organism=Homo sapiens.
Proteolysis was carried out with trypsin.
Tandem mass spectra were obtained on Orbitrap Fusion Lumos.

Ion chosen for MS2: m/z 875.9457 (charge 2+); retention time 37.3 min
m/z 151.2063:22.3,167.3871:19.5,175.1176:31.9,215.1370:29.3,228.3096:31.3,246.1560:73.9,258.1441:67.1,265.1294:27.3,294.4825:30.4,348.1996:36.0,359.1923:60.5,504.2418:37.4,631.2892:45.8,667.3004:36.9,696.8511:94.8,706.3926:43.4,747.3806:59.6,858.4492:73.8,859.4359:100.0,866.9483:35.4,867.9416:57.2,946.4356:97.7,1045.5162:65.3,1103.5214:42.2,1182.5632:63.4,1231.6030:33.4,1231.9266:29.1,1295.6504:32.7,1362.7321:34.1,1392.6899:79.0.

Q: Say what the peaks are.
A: 504.2418 (y4); 667.3004 (y5); 946.4356 (y8); 1045.5162 (y9); 1182.5632 (y10); 1295.6504 (y11); 1392.6899 (y12); 696.8511 (y12 2+); 747.3806 (y13 2+); 258.1441 (b3); 359.1923 (b4); 706.3926 (b7); 866.9483 (p-H2O 2+); 215.1370 (LT internal); 348.1996 (PLH internal)

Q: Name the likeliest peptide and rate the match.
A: SGLTPLHVAAHYDNQK, high, 99%